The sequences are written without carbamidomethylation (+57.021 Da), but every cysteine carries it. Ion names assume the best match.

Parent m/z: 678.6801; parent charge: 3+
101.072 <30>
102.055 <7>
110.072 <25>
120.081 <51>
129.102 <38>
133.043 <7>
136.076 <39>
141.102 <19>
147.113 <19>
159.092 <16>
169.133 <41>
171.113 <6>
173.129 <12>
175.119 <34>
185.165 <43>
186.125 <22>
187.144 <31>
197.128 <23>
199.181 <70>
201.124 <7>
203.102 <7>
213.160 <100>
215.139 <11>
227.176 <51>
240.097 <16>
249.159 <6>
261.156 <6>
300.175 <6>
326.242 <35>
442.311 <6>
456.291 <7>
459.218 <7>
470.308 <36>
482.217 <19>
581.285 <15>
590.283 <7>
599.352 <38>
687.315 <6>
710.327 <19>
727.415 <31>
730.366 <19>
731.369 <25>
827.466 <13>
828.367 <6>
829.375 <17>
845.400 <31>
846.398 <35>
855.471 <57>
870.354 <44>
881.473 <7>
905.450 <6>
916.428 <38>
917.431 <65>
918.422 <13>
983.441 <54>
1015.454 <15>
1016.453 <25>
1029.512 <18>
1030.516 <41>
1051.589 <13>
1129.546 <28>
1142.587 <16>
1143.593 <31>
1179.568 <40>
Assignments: 175.12 is y1 +R; 482.22 is y3 +FC; 581.29 is y4 +V; 710.33 is y5 +E; 870.35 is y6 +C; 983.44 is y7 +L; 1179.57 is y9 +PV; 590.28 is y9++; 470.31 is b4; 599.35 is b5 +E; 300.18 is b5++; 727.42 is b6 +Q; 855.47 is b7 +Q; 1051.59 is b9 +PV; 442.31 is a4; 101.07 is immonium Q; 102.06 is immonium E; 120.08 is immonium F; 133.04 is immonium C(cam)
Leading candidate: RTVIEQQPVLCEVFCR (99%)
Elemental formula: C87H144N26O26S2; Monoisotopic mass: 2033.0187 Da; Precursor mass error: -0.1 ppm; Bonds covered: 10 of 15; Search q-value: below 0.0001; Measured neutral mass: 2033.018 Da; Order taken from the database: R1-I4, P8-V9, F14-C15

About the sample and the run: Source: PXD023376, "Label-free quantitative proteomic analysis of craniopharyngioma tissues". The sample was prepared from Homo sapiens. Label-free proteomic comparison of the two craniopharyngioma subtypes, adamantinomatous (ACP) and papillary (PCP), using frozen tumor tissue. Six ACP and six PCP tumors were each analysed by single-run LC-MS/MS to find subtype-associated protein changes. Peptides were produced with trypsin as the protease. Note that the data were acquired on Q Exactive Plus with HCD fragmentation.